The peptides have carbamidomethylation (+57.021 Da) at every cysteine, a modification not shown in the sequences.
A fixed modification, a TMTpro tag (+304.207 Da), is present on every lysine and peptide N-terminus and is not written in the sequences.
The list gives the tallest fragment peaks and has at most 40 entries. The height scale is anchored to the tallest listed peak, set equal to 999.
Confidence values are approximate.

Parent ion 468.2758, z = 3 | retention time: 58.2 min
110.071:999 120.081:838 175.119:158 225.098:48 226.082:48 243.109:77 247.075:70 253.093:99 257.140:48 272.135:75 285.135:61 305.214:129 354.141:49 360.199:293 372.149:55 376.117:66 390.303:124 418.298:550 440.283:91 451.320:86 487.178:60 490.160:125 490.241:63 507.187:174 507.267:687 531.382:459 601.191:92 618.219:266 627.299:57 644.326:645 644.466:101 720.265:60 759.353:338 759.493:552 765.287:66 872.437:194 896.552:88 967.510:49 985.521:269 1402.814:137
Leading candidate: ILLDHFANR (low); else LLLDHFANR (low)
I/L variants: identical fragment masses.
Identified fragments for the leading candidate: 110.071 = imm H, 120.081 = imm F, 175.119 = y1, 225.098 = internal DH-28, 253.093 = internal DH, 257.140 = internal HF-28, 272.135 = y2-17, 285.135 = internal HF, 305.214 = cleaved tag, 360.199 = y3, 390.303 = a1, 418.298 = b1, 490.241 = y4-17, 507.267 = y4, 531.382 = b2, 627.299 = y5-17, 644.326 = y5, 644.466 = b3, 759.353 = y6, 759.493 = b4, 872.437 = y7, 896.552 = b5, 967.510 = y8-18, 985.521 = y8, 1402.814 = precursor

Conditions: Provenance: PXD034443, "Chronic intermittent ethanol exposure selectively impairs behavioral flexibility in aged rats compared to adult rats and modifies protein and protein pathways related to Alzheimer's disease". Sample from Rattus norvegicus. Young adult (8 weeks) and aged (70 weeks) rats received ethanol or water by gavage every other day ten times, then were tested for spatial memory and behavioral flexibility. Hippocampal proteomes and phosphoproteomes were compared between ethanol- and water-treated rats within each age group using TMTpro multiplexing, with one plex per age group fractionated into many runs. Conditions of this sample: material: hippocampus; time: young adult (8 weeks old at start); tmt mix: ethanol gavage and water gavage rats; fraction: 15. The proteins were cleaved with trypsin. Acquisition was done on Q Exactive HF.